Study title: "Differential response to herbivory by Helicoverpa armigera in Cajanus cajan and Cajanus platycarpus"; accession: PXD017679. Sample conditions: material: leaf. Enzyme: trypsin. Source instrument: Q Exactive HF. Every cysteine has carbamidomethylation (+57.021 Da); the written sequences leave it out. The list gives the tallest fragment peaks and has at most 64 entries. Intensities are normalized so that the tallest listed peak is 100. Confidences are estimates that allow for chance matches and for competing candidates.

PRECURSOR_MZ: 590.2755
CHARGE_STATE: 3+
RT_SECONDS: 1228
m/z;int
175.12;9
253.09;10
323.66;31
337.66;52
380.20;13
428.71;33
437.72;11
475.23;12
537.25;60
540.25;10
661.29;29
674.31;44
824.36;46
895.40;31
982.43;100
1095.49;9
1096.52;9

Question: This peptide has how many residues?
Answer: It has 15 residues.

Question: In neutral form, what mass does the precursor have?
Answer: Neutral mass = 3 × (m/z − 1.00728) = 1767.805 Da.

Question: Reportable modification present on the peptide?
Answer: Modifications to report: none.

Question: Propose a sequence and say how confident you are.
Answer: RHQDHISAYGEGNER
Probability correct: 0.99

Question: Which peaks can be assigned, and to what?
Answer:
| m/z | ion |
|---|---|
| 175.12 | y(1) |
| 475.23 | y(4) |
| 661.29 | y(6) |
| 824.36 | y(7) |
| 895.40 | y(8) |
| 982.43 | y(9) |
| 537.25 | b(4) |
| 674.31 | b(5) |
| 337.66 | b(5)++ |
| 437.72 | b(7)++ |
| 428.71 | b(7)-H2O++ |
| 253.09 | int(DH) |